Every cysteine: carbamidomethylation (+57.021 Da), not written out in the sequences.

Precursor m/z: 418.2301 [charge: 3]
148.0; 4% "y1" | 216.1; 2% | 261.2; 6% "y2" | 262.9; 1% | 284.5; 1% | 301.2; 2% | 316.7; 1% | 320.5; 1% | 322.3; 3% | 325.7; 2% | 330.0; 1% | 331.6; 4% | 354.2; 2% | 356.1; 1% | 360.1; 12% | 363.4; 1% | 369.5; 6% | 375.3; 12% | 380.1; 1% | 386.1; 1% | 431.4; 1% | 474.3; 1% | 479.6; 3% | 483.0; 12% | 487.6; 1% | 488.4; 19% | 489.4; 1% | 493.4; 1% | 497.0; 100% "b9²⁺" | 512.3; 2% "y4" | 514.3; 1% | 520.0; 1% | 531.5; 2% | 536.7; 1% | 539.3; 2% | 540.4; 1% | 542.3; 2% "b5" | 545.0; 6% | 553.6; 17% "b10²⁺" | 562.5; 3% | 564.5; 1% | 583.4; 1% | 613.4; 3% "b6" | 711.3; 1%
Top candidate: SGRIQAKNHLE - 99%
Mods: none
Calculated monoisotopic mass: 1251.6684 Da
Error: +0.1 ppm
Share of listed intensity explained: 54%
Bonds covered: 5 of 10
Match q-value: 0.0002
Source protein: Probable heat shock protein ssa2 (ssa2, O59855)
Protein positions: 531-541
Protein's organism: Schizosaccharomyces pombe
Measured neutral mass: 1251.668 Da

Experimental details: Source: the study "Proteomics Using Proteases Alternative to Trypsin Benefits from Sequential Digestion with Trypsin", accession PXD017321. In terms of species, the sample is from Schizosaccharomyces pombe OY26. Recorded for this sample: strain: oy26; material: whole cell lysate; extract: in-gel digest with GluC. The peptides result from digestion with Glu-C. These are CID spectra acquired on LTQ Orbitrap Elite. Fragment masses are of low resolution, good to about 0.5 m/z.